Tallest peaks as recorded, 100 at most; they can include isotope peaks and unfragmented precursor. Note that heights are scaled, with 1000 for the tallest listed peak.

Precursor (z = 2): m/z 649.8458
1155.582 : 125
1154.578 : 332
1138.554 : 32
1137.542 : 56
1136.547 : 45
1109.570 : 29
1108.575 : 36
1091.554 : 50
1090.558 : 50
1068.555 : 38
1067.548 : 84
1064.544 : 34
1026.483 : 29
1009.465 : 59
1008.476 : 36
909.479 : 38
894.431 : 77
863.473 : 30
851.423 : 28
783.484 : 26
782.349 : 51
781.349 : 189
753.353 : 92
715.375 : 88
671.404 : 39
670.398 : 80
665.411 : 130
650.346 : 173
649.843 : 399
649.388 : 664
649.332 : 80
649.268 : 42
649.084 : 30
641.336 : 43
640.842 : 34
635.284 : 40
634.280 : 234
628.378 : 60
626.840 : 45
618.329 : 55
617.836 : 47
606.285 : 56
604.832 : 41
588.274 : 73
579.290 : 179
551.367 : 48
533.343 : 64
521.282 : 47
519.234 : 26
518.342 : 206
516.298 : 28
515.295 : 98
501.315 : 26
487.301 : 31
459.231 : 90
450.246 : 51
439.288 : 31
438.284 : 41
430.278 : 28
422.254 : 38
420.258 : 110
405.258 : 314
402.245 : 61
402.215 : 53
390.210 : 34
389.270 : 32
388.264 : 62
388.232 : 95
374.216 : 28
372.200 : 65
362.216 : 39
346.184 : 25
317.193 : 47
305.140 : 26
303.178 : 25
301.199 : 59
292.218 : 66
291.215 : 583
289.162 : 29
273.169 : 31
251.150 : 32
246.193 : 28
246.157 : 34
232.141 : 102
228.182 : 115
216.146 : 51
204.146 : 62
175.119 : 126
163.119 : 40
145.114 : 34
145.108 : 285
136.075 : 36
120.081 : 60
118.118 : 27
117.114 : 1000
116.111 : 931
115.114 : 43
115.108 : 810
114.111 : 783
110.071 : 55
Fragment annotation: y1 at 291.215; y2 at 405.258; y3 at 518.342; y4 at 665.411; y6 at 909.479; y8 at 1067.548; b1 at 232.141; b2 at 289.162; b3 at 390.210; b5 at 634.280; b6 at 781.349; b7 at 894.431; b8 at 1008.476; y2-NH3 at 388.232; y3-NH3 at 501.315; b3-H2O at 372.200; a1 at 204.146; a3 at 362.216; a5 at 606.285; a6 at 753.353; precursor-H2O 2+ at 640.842; precursor-NH3 2+ at 641.336; precursor 2+ at 649.843; F immonium at 120.081; cleaved tag at 145.108; reporter at 114.111; reporter at 115.108; reporter at 115.114; reporter at 116.111; reporter at 117.114; reporter M+1 at 118.118; y1 M+1 at 292.218; b5 M+1 at 635.284; precursor 2+ M+1 at 650.346; b6 M+1 at 782.349; y8 M+1 at 1068.555
Match: [+144.1021]-SGTS[+27.9949]EFLNK[+144.1021] 0.85
PTMs: an iTRAQ 4-plex tag on the N-terminus, formylation on S4 and an iTRAQ 4-plex tag on K9 | Chemical formula: C51[13C]6H91N13[15N]2O19 | Explained intensity: 63% | Observed mass: 1297.677 Da | Order not fixed by the main ion series: S4-E5

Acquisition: organism=Mus musculus. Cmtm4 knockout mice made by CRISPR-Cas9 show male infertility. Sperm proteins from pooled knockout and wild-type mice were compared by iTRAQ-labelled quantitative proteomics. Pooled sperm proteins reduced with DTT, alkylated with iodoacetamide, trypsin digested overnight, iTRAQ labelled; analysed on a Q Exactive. The sample: material: sperm; itraq mix: Cmtm4 knockout and wild type. The proteins underwent trypsin digestion. Acquisition instrument: Q Exactive.